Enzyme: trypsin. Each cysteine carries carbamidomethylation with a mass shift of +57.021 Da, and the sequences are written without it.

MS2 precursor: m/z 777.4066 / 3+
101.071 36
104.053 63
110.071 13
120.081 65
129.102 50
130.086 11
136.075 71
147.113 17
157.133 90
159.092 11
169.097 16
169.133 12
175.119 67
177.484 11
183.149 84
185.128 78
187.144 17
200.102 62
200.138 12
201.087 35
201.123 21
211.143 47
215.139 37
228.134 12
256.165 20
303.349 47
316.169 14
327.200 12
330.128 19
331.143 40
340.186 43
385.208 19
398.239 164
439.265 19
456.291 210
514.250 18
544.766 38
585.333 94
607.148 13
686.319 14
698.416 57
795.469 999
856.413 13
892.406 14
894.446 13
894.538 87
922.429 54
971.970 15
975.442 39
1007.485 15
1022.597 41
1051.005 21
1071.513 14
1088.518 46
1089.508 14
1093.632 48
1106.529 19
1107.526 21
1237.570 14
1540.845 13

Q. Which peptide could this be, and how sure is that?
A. AIAEEYNTTLMAQVPIEPAIR (very high, 99%)

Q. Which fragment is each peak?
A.
* 101.071 = immonium Q
* 104.053 = immonium M
* 136.075 = immonium Y
* 157.133 = a2
* 169.097 = int PA
* 175.119 = y1
* 183.149 = int PI-CO
* 185.128 = b2
* 187.144 = int TL-CO
* 200.102 = int AQ
* 200.138 = int QV-CO
* 201.087 = int AE
* 211.143 = int PI
* 215.139 = int TL
* 228.134 = int QV
* 256.165 = b3
* 316.169 = int LMA
* 330.128 = int AEE
* 331.143 = int MAQ
* 340.186 = int PIE
* 385.208 = b4
* 398.239 = y7 2+
* 439.265 = y4-NH3
* 456.291 = y4
* 514.250 = b5
* 585.333 = y5
* 698.416 = y6
* 795.469 = y7
* 892.406 = b8
* 894.538 = y8
* 975.442 = b9-H2O
* 1022.597 = y9
* 1088.518 = b10-H2O
* 1089.508 = b10-NH3
* 1093.632 = y10
* 1106.529 = b10
* 1107.526 = b10 M+1
* 1237.570 = b11

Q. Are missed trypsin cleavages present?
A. It has none.

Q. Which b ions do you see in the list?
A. b2, b3, b4, b5, b8, b10 and b11.